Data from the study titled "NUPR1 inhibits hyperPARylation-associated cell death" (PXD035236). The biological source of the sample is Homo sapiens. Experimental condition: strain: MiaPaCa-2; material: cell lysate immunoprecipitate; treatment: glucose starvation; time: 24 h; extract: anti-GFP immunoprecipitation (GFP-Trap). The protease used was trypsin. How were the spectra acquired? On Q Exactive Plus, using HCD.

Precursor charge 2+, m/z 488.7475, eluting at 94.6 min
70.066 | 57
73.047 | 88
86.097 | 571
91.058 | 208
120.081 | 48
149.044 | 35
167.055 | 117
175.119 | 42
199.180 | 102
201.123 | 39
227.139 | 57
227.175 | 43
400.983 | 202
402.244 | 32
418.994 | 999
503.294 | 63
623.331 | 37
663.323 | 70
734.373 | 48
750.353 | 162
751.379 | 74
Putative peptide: [Acetyl]-ALSC[Carbamidomethyl]TLNR, 99%
Calculated mass: 975.4808 Da; Precursor error: -0.3 ppm; Intensity explained: 32%; Bond coverage: 5 of 7; Protein match: tRNA (guanine(10)-N(2))-methyltransferase TRMT11 (TRMT11, Q7Z4G4); Location: 2-9; Observed mass: 975.480 Da; Residues whose order the peaks leave open: A1-L2, L6-N7
Assignments: 175.119 [y1], 402.244 [y3], 503.294 [y4], 663.323 [y5], 750.353 [y6], 227.139 [b2], 86.097 [Imm-L/I]